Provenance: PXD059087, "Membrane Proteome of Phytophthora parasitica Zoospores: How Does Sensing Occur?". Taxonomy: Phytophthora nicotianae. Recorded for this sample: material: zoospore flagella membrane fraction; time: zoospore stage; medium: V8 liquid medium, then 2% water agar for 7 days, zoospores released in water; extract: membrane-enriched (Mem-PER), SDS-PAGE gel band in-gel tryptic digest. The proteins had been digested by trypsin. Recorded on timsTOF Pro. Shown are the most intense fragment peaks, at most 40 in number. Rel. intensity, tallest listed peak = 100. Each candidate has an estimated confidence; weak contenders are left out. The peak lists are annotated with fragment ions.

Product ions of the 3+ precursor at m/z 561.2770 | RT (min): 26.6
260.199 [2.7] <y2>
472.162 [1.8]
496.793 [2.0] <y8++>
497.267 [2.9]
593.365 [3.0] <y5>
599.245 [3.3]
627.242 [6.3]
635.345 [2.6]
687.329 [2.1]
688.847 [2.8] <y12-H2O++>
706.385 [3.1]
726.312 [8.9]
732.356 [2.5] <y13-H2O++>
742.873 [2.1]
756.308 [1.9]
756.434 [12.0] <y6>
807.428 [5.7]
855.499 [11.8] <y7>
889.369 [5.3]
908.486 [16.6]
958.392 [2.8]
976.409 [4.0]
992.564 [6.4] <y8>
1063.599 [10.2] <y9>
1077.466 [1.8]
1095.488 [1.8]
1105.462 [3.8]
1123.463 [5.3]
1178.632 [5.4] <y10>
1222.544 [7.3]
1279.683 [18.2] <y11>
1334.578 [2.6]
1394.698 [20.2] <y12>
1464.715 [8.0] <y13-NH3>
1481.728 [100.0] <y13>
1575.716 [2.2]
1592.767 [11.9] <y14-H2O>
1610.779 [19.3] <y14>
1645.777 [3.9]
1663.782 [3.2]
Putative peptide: AESDTDAHVYSFVLK
Confidence: 0.99
Next best: -
Modifications: none
Chemical formula: C75H112N18O26
Monoisotopic mass: 1680.7995 Da
Cleavages seen: 11 of 14